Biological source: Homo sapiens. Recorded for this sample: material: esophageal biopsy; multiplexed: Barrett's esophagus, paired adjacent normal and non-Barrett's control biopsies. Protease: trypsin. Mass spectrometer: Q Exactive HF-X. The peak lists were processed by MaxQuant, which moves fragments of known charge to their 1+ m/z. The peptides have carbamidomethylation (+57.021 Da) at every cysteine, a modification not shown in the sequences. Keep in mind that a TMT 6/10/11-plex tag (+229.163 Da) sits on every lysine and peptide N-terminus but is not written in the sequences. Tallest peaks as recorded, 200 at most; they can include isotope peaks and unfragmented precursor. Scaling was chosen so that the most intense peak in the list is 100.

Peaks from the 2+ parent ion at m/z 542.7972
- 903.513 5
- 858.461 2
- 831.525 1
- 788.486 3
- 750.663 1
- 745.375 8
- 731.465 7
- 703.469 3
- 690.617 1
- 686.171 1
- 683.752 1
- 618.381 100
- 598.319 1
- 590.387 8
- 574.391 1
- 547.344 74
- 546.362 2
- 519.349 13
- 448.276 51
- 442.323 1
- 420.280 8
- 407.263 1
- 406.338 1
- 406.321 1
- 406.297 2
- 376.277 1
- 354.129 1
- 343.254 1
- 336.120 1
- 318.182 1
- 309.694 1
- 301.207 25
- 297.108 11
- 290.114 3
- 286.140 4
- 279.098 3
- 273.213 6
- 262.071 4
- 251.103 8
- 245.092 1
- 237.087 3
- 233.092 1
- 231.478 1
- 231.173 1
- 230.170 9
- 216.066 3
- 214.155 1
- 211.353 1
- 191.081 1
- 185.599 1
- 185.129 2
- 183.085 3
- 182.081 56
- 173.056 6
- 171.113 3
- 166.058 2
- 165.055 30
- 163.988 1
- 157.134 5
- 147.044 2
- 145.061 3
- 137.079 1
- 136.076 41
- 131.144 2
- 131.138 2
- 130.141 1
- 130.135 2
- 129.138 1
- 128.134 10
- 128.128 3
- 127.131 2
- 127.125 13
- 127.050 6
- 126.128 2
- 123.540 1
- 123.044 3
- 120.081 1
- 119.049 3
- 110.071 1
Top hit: AFVAIGDY (confidence 0.99)
Monoisotopic mass: 1083.5804 Da
Organism: Homo sapiens
Measured neutral mass: 1083.580 Da
Cleavage: one end was not made by the enzyme
Explained peaks: imm. F 120.081 | reporter ion 126.128 | reporter ion 127.125 | reporter ion 127.131 | reporter ion 128.128 | reporter ion 128.134 | reporter ion 129.138 | reporter ion 130.135 | reporter ion 130.141 | reporter ion 131.138 | reporter ion 131.144 | imm. Y 136.076 | imm. Y iso1 137.079 | int GD-CO 145.061 | int AI-CO 157.134 | int VA 171.113 | int GD 173.056 | y1 182.081 | y1 iso1 183.085 | int AI 185.129 | tag ion 230.170 | tag ion iso1 231.173 | a1 273.213 | y2-H2O 279.098 | int IGD 286.140 | y2 297.108 | b1 301.207 | int FVA 318.182 | y3-H2O 336.120 | y3 354.129 | a2 420.280 | b2 448.276 | a3 519.349 | b3 547.344 | a4 590.387 | b4 618.381 | a5 703.469 | b5 731.465 | b6 788.486 | b7 903.513